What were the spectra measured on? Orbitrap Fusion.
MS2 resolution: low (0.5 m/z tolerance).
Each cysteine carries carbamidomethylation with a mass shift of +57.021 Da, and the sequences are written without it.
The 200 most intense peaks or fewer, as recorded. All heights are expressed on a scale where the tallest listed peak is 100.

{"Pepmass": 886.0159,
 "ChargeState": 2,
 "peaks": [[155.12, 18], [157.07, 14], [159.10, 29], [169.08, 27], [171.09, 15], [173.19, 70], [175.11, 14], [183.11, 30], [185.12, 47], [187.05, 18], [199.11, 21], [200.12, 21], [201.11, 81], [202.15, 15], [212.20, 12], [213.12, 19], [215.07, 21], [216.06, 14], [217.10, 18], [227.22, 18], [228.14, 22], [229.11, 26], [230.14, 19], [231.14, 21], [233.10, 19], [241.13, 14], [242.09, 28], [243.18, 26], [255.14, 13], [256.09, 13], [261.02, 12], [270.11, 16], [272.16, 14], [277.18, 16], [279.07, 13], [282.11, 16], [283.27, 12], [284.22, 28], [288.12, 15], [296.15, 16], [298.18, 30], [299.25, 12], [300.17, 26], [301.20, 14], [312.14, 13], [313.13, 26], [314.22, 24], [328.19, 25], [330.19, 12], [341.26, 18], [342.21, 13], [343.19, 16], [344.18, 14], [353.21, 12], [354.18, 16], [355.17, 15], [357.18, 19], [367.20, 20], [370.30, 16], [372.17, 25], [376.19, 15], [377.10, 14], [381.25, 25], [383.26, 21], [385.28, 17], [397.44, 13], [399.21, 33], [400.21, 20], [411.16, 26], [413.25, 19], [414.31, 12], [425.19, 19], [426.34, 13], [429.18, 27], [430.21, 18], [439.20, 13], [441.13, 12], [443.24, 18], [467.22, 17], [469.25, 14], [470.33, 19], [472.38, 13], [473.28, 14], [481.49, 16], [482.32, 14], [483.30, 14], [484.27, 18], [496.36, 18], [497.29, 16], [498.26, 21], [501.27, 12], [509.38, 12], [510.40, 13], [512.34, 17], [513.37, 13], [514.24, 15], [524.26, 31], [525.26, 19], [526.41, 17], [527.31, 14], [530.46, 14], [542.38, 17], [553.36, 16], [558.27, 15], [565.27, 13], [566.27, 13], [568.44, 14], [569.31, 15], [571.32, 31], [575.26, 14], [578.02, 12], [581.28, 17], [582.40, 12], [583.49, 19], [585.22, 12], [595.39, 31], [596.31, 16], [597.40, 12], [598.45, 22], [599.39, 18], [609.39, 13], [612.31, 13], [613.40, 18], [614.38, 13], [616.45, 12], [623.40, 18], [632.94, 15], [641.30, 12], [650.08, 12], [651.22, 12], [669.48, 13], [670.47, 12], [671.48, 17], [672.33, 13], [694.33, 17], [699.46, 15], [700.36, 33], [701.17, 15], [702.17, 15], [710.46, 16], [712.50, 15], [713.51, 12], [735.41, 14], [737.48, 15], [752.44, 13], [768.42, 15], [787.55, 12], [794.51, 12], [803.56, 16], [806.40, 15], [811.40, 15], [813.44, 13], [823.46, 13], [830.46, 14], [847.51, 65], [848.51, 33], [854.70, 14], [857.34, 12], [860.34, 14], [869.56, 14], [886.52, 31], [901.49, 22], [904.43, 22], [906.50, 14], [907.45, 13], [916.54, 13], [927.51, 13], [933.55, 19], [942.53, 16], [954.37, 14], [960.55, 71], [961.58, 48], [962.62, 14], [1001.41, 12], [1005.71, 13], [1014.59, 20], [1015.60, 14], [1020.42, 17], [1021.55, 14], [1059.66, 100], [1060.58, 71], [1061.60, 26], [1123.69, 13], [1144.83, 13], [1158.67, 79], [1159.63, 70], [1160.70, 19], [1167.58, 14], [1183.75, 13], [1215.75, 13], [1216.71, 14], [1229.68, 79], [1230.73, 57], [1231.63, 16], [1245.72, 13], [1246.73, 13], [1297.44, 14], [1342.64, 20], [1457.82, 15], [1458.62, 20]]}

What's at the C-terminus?
Residue: arginine (R).

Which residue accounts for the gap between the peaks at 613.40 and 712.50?
With a residue mass of 99.07, valine (V) matches the gap of 99.10.

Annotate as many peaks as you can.
mz,ion
185.12,y1 +R[+10.0083]
298.18,y2 +L
399.21,y3 +T
470.33,y4 +A
571.32,y5 +T
700.36,y6 +E
847.51,y7 +F
960.55,y8 +L
1059.66,y9 +V
1158.67,y10 +V
1229.68,y11 +A
1457.82,y13 +DL
201.11,b2 +TV
314.22,b3 +L
429.18,b4 +D
542.38,b5 +L
613.40,b6 +A
712.50,b7 +V
811.40,b8 +V
381.25,y3-18
553.36,y5-18
830.46,y7-17
183.11,b2-18
296.15,b3-18
524.26,b5-18
595.39,b6-18
173.19,a2
596.31,b6-18+i
701.17,y6+i
848.51,y7+i
961.58,y8+i
1060.58,y9+i
1159.63,y10+i
1230.73,y11+i

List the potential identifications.
TVLDLAVVLFETATLR[+10.0083]
Confidence in the match: 0.99